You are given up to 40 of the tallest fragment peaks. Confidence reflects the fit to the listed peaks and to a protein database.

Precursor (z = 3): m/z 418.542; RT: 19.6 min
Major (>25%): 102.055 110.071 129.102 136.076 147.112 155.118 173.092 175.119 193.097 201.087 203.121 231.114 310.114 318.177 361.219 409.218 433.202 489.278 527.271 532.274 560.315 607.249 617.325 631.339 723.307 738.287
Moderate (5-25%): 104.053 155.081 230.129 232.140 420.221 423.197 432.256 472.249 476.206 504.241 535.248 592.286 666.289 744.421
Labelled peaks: 147.112 (y1); 318.177 (y3); 433.202 (y4); 532.274 (y5); 631.339 (y6); 744.421 (y7); 527.271 (y10(2+)); 201.087 (b2); 129.102 (y1-18); 173.092 (a2); 310.114 (int. DGH); 423.197 (int. DGHL); 102.055 (immonium E); 110.071 (immonium H)
Best hit: AEDGHLVVN[+0.9840]GNK, probability 0.98
Calculated mass: 1252.6048 Da | Bond coverage: 7 of 11 | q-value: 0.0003 | Protein match: Glyceraldehyde-3-phosphate dehydrogenase (100118170, A0A7M7QU19) | Protein positions: 59-70 | Organism: Nasonia vitripennis | Residues the ladder does not order: A1-E2, D3-H5, G10-N11

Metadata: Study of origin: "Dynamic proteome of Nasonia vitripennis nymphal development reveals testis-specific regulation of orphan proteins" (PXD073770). The biological material was derived from Nasonia vitripennis. Digestion protease: trypsin. Mass spectrometer: Q Exactive HF.